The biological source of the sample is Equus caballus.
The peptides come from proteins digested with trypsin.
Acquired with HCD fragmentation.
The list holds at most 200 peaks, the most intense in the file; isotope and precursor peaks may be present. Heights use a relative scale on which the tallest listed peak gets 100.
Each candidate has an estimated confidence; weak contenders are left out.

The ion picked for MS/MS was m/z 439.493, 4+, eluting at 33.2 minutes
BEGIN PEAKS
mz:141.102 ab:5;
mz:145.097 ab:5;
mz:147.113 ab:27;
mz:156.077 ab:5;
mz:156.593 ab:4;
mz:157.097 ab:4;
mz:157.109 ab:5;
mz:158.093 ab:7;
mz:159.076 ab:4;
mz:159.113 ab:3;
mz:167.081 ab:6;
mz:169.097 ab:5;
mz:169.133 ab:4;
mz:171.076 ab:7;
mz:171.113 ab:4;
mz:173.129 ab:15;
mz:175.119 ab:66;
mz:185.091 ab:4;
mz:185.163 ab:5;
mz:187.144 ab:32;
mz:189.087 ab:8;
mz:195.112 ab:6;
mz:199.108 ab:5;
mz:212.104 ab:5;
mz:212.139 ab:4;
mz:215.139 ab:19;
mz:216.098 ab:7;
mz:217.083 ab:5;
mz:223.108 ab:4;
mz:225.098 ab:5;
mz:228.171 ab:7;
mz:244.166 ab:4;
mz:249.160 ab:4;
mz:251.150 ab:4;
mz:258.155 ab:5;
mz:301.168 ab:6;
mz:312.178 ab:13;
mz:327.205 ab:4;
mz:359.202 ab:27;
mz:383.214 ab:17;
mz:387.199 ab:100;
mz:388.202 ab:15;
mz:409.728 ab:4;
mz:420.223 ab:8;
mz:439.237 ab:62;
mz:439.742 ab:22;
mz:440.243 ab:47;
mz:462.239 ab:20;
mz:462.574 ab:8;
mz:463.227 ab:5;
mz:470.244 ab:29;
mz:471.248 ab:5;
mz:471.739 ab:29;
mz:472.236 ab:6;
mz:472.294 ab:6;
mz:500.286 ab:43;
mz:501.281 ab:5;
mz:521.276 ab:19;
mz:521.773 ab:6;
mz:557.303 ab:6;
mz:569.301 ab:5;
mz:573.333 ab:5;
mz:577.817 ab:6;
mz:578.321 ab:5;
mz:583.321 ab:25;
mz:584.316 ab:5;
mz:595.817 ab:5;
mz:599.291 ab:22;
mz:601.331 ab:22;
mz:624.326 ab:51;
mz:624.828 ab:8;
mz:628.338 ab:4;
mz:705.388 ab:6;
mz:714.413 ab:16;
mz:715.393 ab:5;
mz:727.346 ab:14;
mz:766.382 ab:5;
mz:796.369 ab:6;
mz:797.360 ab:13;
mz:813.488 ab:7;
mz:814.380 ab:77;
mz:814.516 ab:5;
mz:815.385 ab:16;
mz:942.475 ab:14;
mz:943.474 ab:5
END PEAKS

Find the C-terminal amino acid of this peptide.
Arginine, symbol R.

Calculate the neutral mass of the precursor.
With 1.00728 as the proton mass, (m/z − 1.00728) × 4 = 1753.943 Da.

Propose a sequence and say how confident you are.
RTEITLVKSQESAHR [99%]

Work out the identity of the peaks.
387.199 = b3; 814.380 = y7; 175.119 = y1; 500.286 = b4; 187.144 = internal IT-CO; 471.739 = y8^2; 470.244 = y4; 359.202 = a3; 583.321 = b5-H2O; 601.331 = b5; 599.291 = y5; 215.139 = internal IT; 521.276 = y9^2; 383.214 = y3; 815.385 = y7 M+1; 714.413 = b6; 388.202 = b3 M+1; 727.346 = y6; 942.475 = y8; 312.178 = y2; 797.360 = y7-NH3; 189.087 = internal ES-CO; 216.098 = internal SQ; 158.093 = y1-NH3; 813.488 = b7; 228.171 = internal VK; 796.369 = y7-H2O; 521.773 = y9^2 M+1; 577.817 = y10^2; 301.168 = b5^2; 258.155 = b2; 943.474 = y8 M+1; 157.109 = y1-H2O; 569.301 = y10-NH3^2; 463.227 = y8-NH3^2; 471.248 = y4 M+1; 217.083 = internal ES; 578.321 = y10^2 M+1; 573.333 = a5; 159.076 = internal SA; 628.338 = y11^2; 156.593 = y2^2

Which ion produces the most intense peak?
m/z 387.199 is identified as b3, representing the first 3 residues (RTE), charge 1+.

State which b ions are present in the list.
b2, b3, b4, b5, b6 and b7.

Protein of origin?
Septin 9 (SEPTIN9, A0A3Q2I0C5), residues 197 to 211.

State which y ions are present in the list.
y1, y2, y3, y4, y5, y6, y7, y8, y9, y10 and y11.